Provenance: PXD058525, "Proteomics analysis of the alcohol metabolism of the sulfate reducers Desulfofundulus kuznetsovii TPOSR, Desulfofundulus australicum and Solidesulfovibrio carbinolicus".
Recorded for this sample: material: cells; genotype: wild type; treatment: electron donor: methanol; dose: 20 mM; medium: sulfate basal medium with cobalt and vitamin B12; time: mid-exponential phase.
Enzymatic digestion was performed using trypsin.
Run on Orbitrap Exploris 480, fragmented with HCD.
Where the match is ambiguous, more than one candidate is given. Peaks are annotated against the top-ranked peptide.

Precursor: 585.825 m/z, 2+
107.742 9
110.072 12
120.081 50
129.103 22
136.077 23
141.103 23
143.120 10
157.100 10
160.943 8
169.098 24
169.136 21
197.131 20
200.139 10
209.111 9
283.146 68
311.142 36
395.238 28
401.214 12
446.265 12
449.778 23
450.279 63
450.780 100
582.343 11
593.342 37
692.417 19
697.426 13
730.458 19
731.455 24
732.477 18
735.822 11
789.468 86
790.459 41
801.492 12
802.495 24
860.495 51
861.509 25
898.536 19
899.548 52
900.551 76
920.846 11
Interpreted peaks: y4 (446.27), y5 (593.34), y6 (692.42), y7 (789.47), y7 2+ (395.24), y8 (860.50), b2 (311.14), a2 (283.15), imm F (120.08), imm Y (136.08)
Likeliest peptide: FYAPVFTGIR (99%)
Modifications: none
Chemical formula: C58H83N13O13
Share of listed intensity explained: 36%
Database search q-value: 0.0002
Neutral mass: 1169.635 Da
Residues the ladder does not order: F1-Y2, T7-R10